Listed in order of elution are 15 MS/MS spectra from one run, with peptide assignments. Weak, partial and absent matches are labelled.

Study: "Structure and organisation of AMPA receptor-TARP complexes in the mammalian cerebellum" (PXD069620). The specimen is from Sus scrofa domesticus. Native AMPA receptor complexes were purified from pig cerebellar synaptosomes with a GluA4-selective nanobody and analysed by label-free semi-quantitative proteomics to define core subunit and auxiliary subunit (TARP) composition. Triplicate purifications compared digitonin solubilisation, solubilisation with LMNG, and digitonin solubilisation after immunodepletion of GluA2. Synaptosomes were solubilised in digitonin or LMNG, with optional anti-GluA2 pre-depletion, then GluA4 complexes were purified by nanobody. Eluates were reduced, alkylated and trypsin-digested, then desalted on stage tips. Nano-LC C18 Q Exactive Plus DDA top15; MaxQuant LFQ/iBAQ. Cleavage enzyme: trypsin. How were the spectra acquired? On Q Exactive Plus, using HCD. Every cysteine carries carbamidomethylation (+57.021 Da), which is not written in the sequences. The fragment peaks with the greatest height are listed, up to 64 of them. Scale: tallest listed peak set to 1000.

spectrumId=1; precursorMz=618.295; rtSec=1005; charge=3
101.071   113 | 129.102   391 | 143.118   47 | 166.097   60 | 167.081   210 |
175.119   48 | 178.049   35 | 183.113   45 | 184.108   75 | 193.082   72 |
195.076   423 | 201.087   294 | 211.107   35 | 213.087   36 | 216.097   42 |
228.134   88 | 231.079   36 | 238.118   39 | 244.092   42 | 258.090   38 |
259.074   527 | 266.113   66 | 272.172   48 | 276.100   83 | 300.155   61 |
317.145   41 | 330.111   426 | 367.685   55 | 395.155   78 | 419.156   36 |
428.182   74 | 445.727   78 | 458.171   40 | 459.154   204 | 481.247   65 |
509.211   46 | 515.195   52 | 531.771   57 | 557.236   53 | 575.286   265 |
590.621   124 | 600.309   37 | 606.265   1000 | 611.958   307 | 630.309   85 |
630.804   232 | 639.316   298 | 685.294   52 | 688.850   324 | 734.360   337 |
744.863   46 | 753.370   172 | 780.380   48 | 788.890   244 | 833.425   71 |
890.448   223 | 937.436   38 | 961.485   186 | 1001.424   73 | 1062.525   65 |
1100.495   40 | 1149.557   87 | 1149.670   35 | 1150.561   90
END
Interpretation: QM[+15.9949]AEVQSTAGVKPSCSR picked at isotope +1 - 99%
Theoretical neutral mass: 1850.8615 Da | Cleavages seen: 13 of 16 | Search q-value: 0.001
Explained peaks:
y5 606.265
b2-NH3 259.074
b3-NH3 330.111
y6 734.360
y13(2+) 688.850
precursor-H2O(3+) 611.958
y12(2+) 639.316
internal AE 201.087
y11(2+) 575.286
y15(2+) 788.890
y12-NH3(2+) 630.804
y8 890.448
b4-NH3 459.154
y9 961.485
y14(2+) 753.370
a1 101.071
y11 M+1 1150.561
internal VQ 228.134
y11 1149.557
y12-H2O(2+) 630.309
b2 276.100
y8(2+) 445.727
b10-H2O 1001.424
y7 833.425
y9(2+) 481.247
y10 1062.525
internal AEV 300.155
y10(2+) 531.771
y6(2+) 367.685
b5-H2O 557.236
b6-H2O 685.294
y1 175.119
y15-NH3(2+) 780.380
y14-NH3(2+) 744.863
y4 509.211
internal QS 216.097
internal QST 317.145
b11-H2O 1100.495
b4-H2O 458.171
b2-H2O 258.090

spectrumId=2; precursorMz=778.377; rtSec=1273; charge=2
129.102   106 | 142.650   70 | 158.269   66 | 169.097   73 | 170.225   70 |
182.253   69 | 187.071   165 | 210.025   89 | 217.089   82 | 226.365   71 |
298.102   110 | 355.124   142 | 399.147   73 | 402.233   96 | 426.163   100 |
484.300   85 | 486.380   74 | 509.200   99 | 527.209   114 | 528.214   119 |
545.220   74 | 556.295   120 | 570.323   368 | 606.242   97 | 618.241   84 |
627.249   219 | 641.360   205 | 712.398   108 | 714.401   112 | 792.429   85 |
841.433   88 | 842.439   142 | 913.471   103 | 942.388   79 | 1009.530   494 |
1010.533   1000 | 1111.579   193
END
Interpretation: EGEGATPAEAAPATGPK picked at isotope +2 - 90%
Theoretical neutral mass: 1552.7369 Da | Cleavages seen: 7 of 16 | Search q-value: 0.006
Explained peaks:
y11 M+1 1010.533
y11 1009.530
y6 570.323
y7 641.360
b2 187.071
y9 M+1 842.439
b4-H2O 355.124
b6-H2O M+1 528.214
b6-H2O 527.209
b3-H2O 298.102
y8 712.398
y1-H2O 129.102
b5-H2O 426.163
y4 402.233
y9 841.433
b6 545.220

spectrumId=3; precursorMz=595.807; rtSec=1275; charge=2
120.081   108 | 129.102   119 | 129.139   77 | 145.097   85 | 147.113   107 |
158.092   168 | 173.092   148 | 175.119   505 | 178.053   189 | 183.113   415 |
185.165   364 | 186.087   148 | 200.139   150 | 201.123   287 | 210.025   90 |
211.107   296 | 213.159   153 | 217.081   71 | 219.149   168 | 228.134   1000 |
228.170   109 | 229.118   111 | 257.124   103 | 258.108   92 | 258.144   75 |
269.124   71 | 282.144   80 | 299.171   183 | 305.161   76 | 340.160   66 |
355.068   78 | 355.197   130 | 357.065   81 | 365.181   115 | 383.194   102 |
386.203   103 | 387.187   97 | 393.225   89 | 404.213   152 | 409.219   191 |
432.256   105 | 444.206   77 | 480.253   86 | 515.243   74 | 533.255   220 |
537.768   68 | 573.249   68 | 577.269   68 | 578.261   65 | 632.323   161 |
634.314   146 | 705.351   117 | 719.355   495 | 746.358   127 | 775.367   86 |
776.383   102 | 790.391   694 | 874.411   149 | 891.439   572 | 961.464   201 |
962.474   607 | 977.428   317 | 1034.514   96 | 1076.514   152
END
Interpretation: LNATASVEQEK picked at isotope +1 - 99%
Theoretical neutral mass: 1188.5986 Da | Cleavages seen: 9 of 10 | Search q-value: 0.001
Explained peaks:
b2 228.134
y7 790.391
y9 962.474
y8 891.439
y6 719.355
b2-NH3 211.107
internal VE-CO 201.123
y4 533.255
b3 299.171
internal NA-CO 158.092
y5 632.323
y3 404.213
y10 1076.514
a2 200.139
y8-NH3 874.411
internal AT 173.092
internal NA 186.087
y1-H2O 129.102
internal VE 229.118
y1 147.113
y3-H2O 386.203
b4-NH3 383.194
y3-NH3 387.187
internal EQ 258.108
internal AT-CO 145.097
b3-NH3 282.144
internal SVEQ 444.206
y2-H2O 258.144
y4-H2O 515.243

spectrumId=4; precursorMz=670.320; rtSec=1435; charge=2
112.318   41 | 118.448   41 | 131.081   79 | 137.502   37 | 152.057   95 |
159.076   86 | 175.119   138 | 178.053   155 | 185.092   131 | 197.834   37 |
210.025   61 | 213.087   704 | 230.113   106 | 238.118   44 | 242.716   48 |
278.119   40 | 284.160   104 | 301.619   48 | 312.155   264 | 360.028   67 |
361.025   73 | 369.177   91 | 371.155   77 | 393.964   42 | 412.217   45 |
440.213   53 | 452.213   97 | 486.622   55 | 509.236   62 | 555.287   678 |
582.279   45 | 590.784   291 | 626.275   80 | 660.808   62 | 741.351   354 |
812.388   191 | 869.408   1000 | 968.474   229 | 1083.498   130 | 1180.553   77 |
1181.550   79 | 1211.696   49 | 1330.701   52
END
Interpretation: GTPDVGAGEPGPER picked at isotope +1 - 99%
Theoretical neutral mass: 1337.6212 Da | Cleavages seen: 8 of 13 | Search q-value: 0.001
Explained peaks:
y9 869.408
internal PD 213.087
y5 555.287
y7 741.351
y12(2+) 590.784
internal PDV 312.155
y10 968.474
y8 812.388
y1 175.119
internal PD-CO 185.092
y11 1083.498
b5-H2O 452.213
internal PDVG 369.177
b2 159.076
y12 M+1 1181.550
a2 131.081
y12 1180.553
b4 371.155
precursor-H2O(2+) 660.808
b6-H2O 509.236
internal PDVGA 440.213
b3-H2O 238.118

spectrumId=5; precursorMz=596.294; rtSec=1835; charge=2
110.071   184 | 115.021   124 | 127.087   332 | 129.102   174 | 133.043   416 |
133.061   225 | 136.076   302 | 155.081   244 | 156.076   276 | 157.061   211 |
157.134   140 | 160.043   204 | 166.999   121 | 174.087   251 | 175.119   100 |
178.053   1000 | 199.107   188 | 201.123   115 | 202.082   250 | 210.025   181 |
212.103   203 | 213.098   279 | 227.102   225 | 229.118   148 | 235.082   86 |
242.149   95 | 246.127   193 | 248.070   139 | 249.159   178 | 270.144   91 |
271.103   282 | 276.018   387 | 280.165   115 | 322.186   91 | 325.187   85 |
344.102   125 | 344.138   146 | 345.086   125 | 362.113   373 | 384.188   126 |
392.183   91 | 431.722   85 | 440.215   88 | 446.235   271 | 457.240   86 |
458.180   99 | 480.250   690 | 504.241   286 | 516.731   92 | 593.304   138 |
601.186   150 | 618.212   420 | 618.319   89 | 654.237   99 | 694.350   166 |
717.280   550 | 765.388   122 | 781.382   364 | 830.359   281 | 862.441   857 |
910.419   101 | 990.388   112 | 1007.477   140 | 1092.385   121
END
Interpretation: SSGPPATFPSSR picked at isotope +1 - 99%
Theoretical neutral mass: 1189.5728 Da | Cleavages seen: 7 of 11 | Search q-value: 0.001
Explained peaks:
y8 862.441
y9(2+) 480.250
y4 446.235
b2-H2O 157.061
y6 694.350
y5 593.304
y7 765.388
y1 175.119
y8(2+) 431.722

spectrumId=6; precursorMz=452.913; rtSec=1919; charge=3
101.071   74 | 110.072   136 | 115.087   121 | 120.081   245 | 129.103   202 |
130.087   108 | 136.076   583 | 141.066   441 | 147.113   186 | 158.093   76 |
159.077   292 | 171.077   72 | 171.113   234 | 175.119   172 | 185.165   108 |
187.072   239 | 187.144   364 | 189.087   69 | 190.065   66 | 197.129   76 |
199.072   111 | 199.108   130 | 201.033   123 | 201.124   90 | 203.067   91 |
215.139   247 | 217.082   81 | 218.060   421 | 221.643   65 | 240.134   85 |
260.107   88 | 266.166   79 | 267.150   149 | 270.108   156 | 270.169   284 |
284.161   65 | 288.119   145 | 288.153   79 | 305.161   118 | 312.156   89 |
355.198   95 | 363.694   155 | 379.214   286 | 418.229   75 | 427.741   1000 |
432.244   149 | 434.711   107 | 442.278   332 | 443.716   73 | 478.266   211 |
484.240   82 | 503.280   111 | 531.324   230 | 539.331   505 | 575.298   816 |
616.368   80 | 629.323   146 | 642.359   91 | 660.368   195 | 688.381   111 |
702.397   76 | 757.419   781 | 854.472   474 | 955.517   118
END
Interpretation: ADTLTPPEVERK picked at isotope +1 - 99%
Theoretical neutral mass: 1354.7092 Da | Cleavages seen: 8 of 11 | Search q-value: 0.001 | Organism: Sus scrofa
Explained peaks:
y7(2+) 427.741
y6 757.419
y7 854.472
a2 159.077
y6(2+) 379.214
b2 187.072
y4 531.324
y8(2+) 478.266
y1-H2O 129.103
y5 660.368
y1 147.113
b3-H2O 270.108
b3 288.119
y8 955.517
y1-NH3 130.087
y5-H2O 642.359
b5-H2O 484.240
y4(2+) 266.166

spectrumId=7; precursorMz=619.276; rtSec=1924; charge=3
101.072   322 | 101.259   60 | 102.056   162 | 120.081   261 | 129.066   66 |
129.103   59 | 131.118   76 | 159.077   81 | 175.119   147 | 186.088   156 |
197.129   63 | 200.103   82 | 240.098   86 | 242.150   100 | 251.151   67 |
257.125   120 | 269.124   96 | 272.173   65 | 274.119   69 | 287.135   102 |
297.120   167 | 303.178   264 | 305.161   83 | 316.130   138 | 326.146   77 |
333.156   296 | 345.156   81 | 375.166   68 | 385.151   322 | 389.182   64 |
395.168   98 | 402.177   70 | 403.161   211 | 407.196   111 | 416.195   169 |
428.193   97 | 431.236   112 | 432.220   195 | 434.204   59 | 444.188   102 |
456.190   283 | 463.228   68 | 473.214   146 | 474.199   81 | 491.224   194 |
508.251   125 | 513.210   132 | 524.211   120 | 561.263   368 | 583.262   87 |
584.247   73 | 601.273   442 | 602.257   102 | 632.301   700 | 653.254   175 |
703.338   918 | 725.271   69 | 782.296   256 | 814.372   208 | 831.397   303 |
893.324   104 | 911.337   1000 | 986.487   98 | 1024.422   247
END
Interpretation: ADAHEEEELQAAEEQR picked at isotope +1 - 99%
Theoretical neutral mass: 1853.8028 Da | Cleavages seen: 12 of 15 | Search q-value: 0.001
Explained peaks:
b8 911.337
y6 703.338
y5 632.301
y4 561.263
Q immonium 101.072
y7 831.397
y2 303.178
b7 782.296
b9 1024.422
y7-NH3 814.372
y3 432.220
b6 653.254
E immonium 102.056
y1 175.119
b5 524.211
y7-H2O(2+) 407.196
b8-H2O 893.324
internal LQ 242.150
b4 395.168
b3-H2O 240.098
internal QA 200.103
a2 159.077

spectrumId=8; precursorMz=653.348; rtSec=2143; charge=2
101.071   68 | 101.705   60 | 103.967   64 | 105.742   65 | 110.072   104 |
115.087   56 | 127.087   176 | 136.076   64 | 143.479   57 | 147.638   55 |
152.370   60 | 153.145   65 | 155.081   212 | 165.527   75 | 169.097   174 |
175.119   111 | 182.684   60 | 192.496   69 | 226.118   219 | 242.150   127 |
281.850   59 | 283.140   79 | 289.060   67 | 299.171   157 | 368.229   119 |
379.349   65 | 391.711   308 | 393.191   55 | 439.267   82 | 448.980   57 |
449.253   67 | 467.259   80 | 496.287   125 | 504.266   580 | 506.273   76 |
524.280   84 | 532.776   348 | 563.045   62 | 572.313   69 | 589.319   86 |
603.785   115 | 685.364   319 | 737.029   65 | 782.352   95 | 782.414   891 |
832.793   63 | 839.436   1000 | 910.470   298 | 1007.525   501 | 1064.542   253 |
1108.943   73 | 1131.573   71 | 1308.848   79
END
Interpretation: GALGPAGPP[+15.9949]GGP[+15.9949]GLR - 75%
Explained peaks:
y9 839.436
y8 782.414
y11(2+) 504.266
y11 1007.525
y12(2+) 532.776
y7 685.364
y8(2+) 391.711
y10 910.470
y12 1064.542
internal GPA 226.118
internal GP 155.081
internal GP-CO 127.087
internal PA 169.097
b4 299.171
b3 242.150
a7 496.287
y1 175.119
y13(2+) 589.319
b7 524.280
a6 439.267
b6 467.259
internal GPAG 283.140
b7-H2O 506.273
b14 1131.573
y6 572.313
a2 101.071
b6-H2O 449.253

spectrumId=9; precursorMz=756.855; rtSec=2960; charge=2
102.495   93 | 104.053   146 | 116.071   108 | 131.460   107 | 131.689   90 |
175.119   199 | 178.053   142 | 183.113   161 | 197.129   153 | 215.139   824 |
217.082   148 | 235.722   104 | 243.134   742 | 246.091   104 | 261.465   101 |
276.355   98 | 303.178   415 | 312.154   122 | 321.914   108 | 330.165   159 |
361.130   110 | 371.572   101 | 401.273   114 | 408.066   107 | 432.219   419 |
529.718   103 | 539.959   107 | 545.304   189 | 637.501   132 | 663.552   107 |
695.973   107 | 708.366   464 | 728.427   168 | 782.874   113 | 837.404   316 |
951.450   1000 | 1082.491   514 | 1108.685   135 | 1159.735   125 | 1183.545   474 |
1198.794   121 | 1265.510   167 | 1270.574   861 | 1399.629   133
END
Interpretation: LESTMNEYIEQR - 99%
Theoretical neutral mass: 1511.6926 Da | Cleavages seen: 11 of 11 | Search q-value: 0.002
Explained peaks:
y7 951.450
y10 1270.574
a2 215.139
b2 243.134
y8 1082.491
y9 1183.545
y5 708.366
y3 432.219
y2 303.178
y6 837.404
y1 175.119
y4 545.304
b3 330.165
internal ES 217.082
M immonium 104.053
y11 1399.629
b3-H2O 312.154
internal MN 246.091

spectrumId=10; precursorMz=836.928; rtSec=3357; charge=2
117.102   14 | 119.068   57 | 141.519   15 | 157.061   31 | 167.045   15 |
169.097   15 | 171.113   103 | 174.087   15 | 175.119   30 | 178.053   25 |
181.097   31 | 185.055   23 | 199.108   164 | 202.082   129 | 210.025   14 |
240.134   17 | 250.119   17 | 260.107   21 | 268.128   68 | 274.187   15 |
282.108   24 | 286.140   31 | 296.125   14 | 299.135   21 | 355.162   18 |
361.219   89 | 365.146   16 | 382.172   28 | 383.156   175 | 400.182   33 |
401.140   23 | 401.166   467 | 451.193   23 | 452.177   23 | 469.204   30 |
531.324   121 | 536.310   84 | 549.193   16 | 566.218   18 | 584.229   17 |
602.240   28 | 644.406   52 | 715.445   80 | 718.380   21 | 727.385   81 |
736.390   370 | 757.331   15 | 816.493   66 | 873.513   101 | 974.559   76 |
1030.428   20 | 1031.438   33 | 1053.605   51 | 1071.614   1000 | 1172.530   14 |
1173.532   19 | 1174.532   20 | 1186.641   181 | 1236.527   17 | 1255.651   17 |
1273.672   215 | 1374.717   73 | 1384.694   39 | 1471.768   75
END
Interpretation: SNPTSDPTGTALGISVR - 99%
Theoretical neutral mass: 1671.8428 Da | Cleavages seen: 14 of 16 | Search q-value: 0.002 | Organism: Sus scrofa
Explained peaks:
y11 1071.614
internal PTSD 401.166
y15(2+) 736.390
y13 1273.672
y12 1186.641
b4-NH3 383.156
internal PT 199.108
b2 202.082
y5 531.324
internal LG 171.113
y9 873.513
y3 361.219
y11(2+) 536.310
y15-H2O(2+) 727.385
y7 715.445
y10 974.559
y15 1471.768
y14 1374.717
internal PTS-H2O 268.128
y8 816.493
y6 644.406
y11-H2O 1053.605
b4 400.182
internal PT-H2O 181.097
internal PTS 286.140
b5-H2O 469.204
y1 175.119
b6 602.240
b4-H2O 382.172
b3-NH3 282.108
b2-NH3 185.055
b3 299.135
b6-H2O 584.229
y13-H2O 1255.651
y2 274.187
a2 174.087

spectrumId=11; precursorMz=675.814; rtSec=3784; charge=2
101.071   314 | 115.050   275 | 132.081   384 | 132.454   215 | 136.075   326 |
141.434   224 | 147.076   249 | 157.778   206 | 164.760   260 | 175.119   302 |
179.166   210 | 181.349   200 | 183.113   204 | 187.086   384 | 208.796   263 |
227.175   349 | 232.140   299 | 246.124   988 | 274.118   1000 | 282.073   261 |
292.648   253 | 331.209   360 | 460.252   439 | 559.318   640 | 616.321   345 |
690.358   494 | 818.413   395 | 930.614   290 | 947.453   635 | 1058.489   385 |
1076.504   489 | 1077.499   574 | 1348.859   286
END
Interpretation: SWEEQMVEVGR picked at isotope +1 - 99%
Theoretical neutral mass: 1348.6082 Da | Cleavages seen: 9 of 10 | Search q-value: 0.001
Explained peaks:
b2 274.118
a2 246.124
y5 559.318
y8 947.453
y9 M+1 1077.499
y6 690.358
y9 1076.504
y4 460.252
y7 818.413
y9-H2O 1058.489
y3 331.209
Q immonium 101.071
y1 175.119
y2 232.140

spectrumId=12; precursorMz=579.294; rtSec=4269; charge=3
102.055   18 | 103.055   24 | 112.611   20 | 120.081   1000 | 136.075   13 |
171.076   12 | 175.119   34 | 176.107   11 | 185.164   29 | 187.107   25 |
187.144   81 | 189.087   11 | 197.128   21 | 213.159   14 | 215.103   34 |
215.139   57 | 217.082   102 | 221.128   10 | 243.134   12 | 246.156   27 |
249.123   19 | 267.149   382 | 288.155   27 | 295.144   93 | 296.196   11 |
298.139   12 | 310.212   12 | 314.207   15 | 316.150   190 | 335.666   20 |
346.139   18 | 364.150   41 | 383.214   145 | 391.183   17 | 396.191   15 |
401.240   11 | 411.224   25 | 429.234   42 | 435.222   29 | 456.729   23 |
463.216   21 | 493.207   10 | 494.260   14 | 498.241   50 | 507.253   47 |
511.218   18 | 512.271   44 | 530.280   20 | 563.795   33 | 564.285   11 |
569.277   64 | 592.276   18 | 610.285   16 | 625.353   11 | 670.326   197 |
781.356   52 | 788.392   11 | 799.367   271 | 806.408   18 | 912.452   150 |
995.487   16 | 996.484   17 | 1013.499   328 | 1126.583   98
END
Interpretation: FFTDVITIETADHAR - 99%
Theoretical neutral mass: 1734.8577 Da | Cleavages seen: 13 of 14 | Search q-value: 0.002
Explained peaks:
F immonium 120.081
a2 267.149
y9 1013.499
y7 799.367
y6 670.326
internal TDV 316.150
y8 912.452
y3 383.214
internal TD 217.082
y10 1126.583
b2 295.144
internal IT-CO 187.144
y5 569.277
internal IT 215.139
y7-H2O 781.356
y4 498.241
y9(2+) 507.253
internal TDVI 429.234
internal FTD 364.150
internal DV 215.103
y1 175.119
y10(2+) 563.795
internal VI-CO 185.164
y2 246.156
internal DV-CO 187.107
y8(2+) 456.729
internal FTDV 463.216
internal IT-H2O 197.128
y6(2+) 335.666
internal FT 249.123
E immonium 102.055
b7-H2O 806.408
b4 511.218
internal FTD-H2O 346.139
b5-H2O 592.276
y9-H2O M+1 996.484
y7-H2O(2+) 391.183
b5 610.285
y9-H2O 995.487
b3 396.191
internal VIT 314.207
internal VI 213.159
internal TDV-H2O 298.139
internal IE 243.134
internal VIT-H2O 296.196
internal TD-CO 189.087
b4-H2O 493.207
internal FT-CO 221.128

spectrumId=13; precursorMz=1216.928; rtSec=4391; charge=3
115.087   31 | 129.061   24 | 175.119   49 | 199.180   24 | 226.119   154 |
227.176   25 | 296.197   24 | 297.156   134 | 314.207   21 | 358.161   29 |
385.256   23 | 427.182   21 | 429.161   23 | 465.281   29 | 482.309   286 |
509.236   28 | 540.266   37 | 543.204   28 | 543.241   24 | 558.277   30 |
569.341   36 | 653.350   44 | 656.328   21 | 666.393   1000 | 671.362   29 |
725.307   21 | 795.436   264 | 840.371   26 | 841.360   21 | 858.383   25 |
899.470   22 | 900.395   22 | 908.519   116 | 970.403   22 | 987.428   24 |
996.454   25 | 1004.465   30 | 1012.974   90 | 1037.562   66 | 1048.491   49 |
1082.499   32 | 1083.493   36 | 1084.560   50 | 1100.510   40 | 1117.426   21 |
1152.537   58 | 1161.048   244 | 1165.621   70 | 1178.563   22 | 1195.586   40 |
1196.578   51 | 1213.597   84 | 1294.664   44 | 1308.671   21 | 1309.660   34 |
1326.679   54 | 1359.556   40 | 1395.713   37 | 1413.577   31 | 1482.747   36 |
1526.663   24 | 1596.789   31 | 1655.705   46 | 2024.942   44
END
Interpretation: LISIDELDNAELPQAPDSENSTEQELEPSPPLR picked at isotope +2 - 99%
Theoretical neutral mass: 3645.7534 Da | Cleavages seen: 23 of 32 | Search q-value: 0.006
Explained peaks:
y6 666.393
y4 482.309
y7 795.436
y21(2+) 1161.048
internal PQ 226.119
internal PQA 297.156
y8 908.519
y18(2+) 1012.974
b11 1213.597
y10 1165.621
y9 1037.562
y21-NH3(2+) 1152.537
b12 1326.679
b11-NH3 1196.578
b10 1084.560
y19(2+) 1048.491
y1 175.119
b6-H2O 653.350
y18 2024.942
y11 1294.664
b11-H2O 1195.586
y12 1395.713
y5 569.341
y13 1482.747
b12-NH3 1309.660
y14 1596.789
y18-NH3(2+) 1004.465
b6 671.362
internal IDE 358.161
y4-NH3 465.281
internal PQAPD 509.236
internal PDSEN 543.204
b2 227.176
b3-H2O 296.197
a2 199.180
y3 385.256
internal PDSE 429.161
y32(3+) 1178.563
b8 899.470
b12-H2O 1308.671
b3 314.207

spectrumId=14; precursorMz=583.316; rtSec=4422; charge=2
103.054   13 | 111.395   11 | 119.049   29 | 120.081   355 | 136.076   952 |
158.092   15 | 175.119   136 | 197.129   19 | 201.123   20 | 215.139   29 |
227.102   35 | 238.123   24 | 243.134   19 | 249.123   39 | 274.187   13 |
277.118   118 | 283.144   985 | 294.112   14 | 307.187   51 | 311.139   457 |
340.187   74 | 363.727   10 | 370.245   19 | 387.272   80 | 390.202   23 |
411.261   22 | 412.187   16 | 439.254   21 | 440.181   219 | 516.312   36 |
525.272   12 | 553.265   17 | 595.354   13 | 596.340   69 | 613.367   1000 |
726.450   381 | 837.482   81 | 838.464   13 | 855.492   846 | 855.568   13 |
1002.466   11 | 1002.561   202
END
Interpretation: YFELPELVR - 99%
Theoretical neutral mass: 1164.6179 Da | Cleavages seen: 8 of 8 | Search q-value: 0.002
Explained peaks:
y5 613.367
a2 283.144
Y immonium 136.076
y7 855.492
b2 311.139
y6 726.450
F immonium 120.081
b3 440.181
y8 1002.561
y1 175.119
internal FE 277.118
y7-H2O 837.482
y3 387.272
internal ELP 340.187
y5-NH3 596.340
y5(2+) 307.187
internal FE-CO 249.123
y4 516.312
internal PE 227.102
internal EL-CO 215.139
internal FEL 390.202
internal PELV 439.254
y3-NH3 370.245
internal EL 243.134
b4 553.265
a3 412.187
y1-NH3 158.092
y5-H2O 595.354
y7-NH3 838.464
y2 274.187
a4 525.272
y6(2+) 363.727

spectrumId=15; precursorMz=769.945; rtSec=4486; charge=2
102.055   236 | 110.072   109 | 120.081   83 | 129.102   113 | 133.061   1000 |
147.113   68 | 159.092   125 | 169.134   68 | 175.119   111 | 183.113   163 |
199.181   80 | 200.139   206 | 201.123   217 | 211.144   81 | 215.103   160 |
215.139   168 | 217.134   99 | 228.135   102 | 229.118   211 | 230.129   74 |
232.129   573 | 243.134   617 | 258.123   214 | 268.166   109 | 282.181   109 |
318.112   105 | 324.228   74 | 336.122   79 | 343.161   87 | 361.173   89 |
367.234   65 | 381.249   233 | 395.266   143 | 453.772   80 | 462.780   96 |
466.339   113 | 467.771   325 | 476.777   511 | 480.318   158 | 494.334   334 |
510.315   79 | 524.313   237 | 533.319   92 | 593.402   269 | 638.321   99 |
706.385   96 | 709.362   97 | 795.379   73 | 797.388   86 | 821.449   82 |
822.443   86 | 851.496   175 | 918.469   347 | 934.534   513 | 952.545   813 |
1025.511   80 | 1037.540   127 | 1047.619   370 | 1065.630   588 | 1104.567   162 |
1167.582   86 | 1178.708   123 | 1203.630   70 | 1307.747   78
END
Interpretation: LPLAVVGSNTIIEVN - 99%
Theoretical neutral mass: 1537.8716 Da | Cleavages seen: 11 of 14 | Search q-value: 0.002
Explained peaks:
y1 133.061
b10 952.545
internal IE 243.134
b11 1065.630
y2 232.129
b10-H2O 934.534
b11-H2O 1047.619
b5 494.334
b6 593.402
E immonium 102.055
internal PLAV 381.249
internal EV-CO 201.123
internal EV 229.118
b9 851.496
internal TI 215.139
y2-NH3 215.103
internal PLAVV 480.318
b4 395.266
b12 1178.708
a5 466.339
internal PLA 282.181
y3 361.173
y3-H2O 343.161
b2 211.144
b13 1307.747
b3 324.228